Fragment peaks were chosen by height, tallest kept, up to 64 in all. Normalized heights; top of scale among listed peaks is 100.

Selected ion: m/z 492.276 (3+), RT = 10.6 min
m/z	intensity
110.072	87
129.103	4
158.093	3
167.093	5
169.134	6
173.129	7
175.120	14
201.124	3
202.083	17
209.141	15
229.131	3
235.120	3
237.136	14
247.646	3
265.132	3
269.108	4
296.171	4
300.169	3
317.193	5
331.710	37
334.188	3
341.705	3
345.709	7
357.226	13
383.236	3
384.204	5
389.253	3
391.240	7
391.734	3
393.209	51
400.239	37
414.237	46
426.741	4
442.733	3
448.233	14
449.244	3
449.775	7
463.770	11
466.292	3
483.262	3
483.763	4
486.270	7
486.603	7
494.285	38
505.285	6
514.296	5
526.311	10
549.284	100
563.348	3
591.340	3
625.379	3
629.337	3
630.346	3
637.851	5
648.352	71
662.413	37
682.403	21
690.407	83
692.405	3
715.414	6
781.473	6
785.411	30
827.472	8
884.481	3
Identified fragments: y1 +R at 175.120, y3 +AA at 317.193, y4 +M at 448.233, y5 +T at 549.284, y6 +V at 648.352, y7 +H at 785.411, y7++ at 393.209, y8 +V at 884.481, y11++ +RHP at 637.851, b2 +SI at 201.124, b3 +R at 357.226, b4 +H at 494.285, b4++ at 247.646, b5 +P at 591.340, b5++ at 296.171, b6 +V at 690.407, b6++ at 345.709, b7 +H at 827.472, b7++ at 414.237, b8++ +V at 463.770, b9++ +T at 514.296, y1-NH3 at 158.093, y2-NH3 at 229.131, y3-NH3 at 300.169, y6-H2O at 630.346, y7-H2O++ at 384.204, y11-NH3++ at 629.337, b9-H2O++ at 505.285, a2 at 173.129, a4 at 466.292, a5 at 563.348, a6 at 662.413, precursor-H2O+++ at 486.270, precursor-NH3+++ at 486.603, int VH-CO at 209.141, int HP at 235.120, int VH at 237.136, int HPV at 334.188, immonium H at 110.072
Ranked matches:
1. SIRHPVHVTMAAR: 99%
PTMs: none
Chemical formula: C63H107N23O16S
Calculated mass: 1473.7987 Da
Explained intensity: 78%
Bonds covered: 10 of 12
Source protein: Probable transaldolase (tal, A0A1M6KCQ2)
Specificity: one end was not made by the enzyme
Order not fixed by the main ion series: S1-I2

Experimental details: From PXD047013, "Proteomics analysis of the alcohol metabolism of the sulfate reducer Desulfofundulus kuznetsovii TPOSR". Source species: Desulfofundulus sp. TPOSR. Sample details: strain: TPOSR (DSM 110707); genome: GCF_011393055.1; material: cells; treatment: lactate (20 mM) as electron donor; time: mid-exponential phase. The peptides come from proteins digested with trypsin. Acquisition details: instrument Orbitrap Exploris 480, fragmentation HCD.